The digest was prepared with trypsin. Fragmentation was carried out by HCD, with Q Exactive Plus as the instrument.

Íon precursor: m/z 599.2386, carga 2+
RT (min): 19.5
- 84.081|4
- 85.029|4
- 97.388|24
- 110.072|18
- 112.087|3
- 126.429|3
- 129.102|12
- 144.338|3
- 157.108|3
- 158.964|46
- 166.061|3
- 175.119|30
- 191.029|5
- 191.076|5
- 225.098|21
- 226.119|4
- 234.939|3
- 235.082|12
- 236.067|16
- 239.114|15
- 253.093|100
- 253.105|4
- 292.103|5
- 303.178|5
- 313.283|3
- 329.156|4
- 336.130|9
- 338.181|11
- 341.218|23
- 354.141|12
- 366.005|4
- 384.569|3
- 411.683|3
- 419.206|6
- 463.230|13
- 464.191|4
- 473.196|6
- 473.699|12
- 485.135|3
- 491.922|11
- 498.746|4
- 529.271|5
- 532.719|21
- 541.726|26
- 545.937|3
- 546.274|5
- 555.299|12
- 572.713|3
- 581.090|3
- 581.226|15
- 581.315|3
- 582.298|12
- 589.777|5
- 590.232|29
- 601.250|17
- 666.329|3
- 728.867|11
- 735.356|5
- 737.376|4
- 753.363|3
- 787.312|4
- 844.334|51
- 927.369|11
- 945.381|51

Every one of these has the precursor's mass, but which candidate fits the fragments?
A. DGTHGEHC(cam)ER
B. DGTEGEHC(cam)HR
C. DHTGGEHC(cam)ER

C; DHTGGEHC(cam)ER. Matches (b and y ions) = 5 for A, 2 for B and 10 for C.

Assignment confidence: 0.99
Ions assigned:
| m/z | ion |
|---|---|
| 110.07 | Imm-H |
| 112.09 | Imm-R-NH3 |
| 157.11 | y1-H2O |
| 175.12 | y1 |
| 225.10 | a2 |
| 235.08 | b2-H2O |
| 239.11 | HT internal |
| 253.09 | b2 |
| 336.13 | b3-H2O |
| 354.14 | b3 |
| 464.19 | y3 |
| 473.20 | y8++ |
| 532.72 | y9-H2O++ |
| 541.73 | y9++ |
| 590.23 | prec-H2O++ |
| 601.25 | y4 |
| 787.31 | y6 |
| 844.33 | y7 |
| 927.37 | y8-H2O |
| 945.38 | y8 |